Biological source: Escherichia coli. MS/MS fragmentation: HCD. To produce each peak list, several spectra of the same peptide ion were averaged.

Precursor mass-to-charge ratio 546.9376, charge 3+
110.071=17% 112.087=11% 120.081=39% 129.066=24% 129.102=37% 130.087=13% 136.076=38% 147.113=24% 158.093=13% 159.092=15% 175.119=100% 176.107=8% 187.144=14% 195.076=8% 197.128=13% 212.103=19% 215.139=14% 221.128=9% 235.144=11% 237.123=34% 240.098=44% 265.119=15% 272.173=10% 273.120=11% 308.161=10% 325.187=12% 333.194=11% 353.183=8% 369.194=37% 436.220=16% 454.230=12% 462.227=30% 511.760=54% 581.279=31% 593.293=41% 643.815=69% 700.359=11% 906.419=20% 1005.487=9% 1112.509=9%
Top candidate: E[-18.0106]QITYVADRPGHDR
Match probability: 99%
Formula: C70H107N23O23
Order taken from the database: E1-Q2, A7-D8, P10-D13
Fragment ions: 175.119 is y1 | 643.815 is y11 2+ | 511.760 is y9 2+ | 240.098 is b2 | 593.293 is y10 2+ | 136.076 is immonium Y | 369.194 is y6 2+ | 237.123 is internal TY-CO | 581.279 is y5 | 462.227 is y8 2+ | 906.419 is y8-NH3 | 212.103 is a2 | 110.071 is immonium H | 436.220 is b4-H2O | 265.119 is internal TY | 215.139 is internal IT | 187.144 is internal IT-CO | 158.093 is y1-NH3 | 197.128 is internal IT-H2O | 325.187 is a3 | 454.230 is b4 | 112.087 is immonium R-NH3 | 700.359 is y12 2+ | 273.120 is y2-NH3 | 1005.487 is y9-NH3 | 353.183 is b3